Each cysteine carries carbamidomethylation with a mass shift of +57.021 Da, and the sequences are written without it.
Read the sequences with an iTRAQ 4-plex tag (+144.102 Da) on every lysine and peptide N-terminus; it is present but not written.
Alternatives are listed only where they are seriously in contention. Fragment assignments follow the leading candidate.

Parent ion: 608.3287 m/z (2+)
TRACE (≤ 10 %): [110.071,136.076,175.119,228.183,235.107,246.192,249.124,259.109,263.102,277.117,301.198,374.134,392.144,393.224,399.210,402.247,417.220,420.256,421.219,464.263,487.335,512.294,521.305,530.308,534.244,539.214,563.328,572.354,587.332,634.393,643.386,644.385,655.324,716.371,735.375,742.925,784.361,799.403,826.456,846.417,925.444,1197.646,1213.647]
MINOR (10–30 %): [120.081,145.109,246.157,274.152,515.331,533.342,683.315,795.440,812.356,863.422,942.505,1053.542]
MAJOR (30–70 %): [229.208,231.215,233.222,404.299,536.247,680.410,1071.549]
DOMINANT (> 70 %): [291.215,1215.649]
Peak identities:
mz,ion
1215.649,precursor
291.215,y1
536.247,b3
404.299,y2
680.410,y4
274.152,b1
942.505,y6
812.356,b5
246.157,a1
145.109,cleaved tag
515.331,y3-H2O
795.440,y5
683.315,b4
533.342,y3
120.081,F immonium
392.144,int(DFE)
421.219,b2
263.102,int(FD)
655.324,a4
235.107,int(FD-CO)
277.117,int(FE)
925.444,b6
374.134,int(DFE-H2O)
784.361,a5
539.214,int(FDFE)
249.124,int(FE-CO)
393.224,a2
259.109,int(FE-H2O)
Possible identities:
  EFDFEIK (confidence 99%)
Theoretical neutral mass: 1214.6427 Da
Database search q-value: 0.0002
Protein's organism: Neisseria gonorrhoeae
Precursor neutral mass: 1214.643 Da
Residues the ladder does not order: none
Apparently also in the isolation window: NASLGEM(ox)ISQLTEK [z=3] - b3 417.220, y2 420.256, y3 521.305, b4 530.308, y4 634.393, b6 716.371

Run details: Sample organism: Neisseria gonorrhoeae. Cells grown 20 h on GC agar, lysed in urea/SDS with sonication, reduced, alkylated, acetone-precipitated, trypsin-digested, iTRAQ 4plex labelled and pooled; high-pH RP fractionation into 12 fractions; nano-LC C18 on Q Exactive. Conditions of this sample: material: cells; medium: GC agar; time: 20 h growth; extract: whole-cell lysate, tryptic peptides; itraq channels: reference strain ATCC 49226 (114) and three cephalosporin-resistant clinical isolates (115, 116, 117). Enzyme: trypsin. Mass spectrometer: Q Exactive.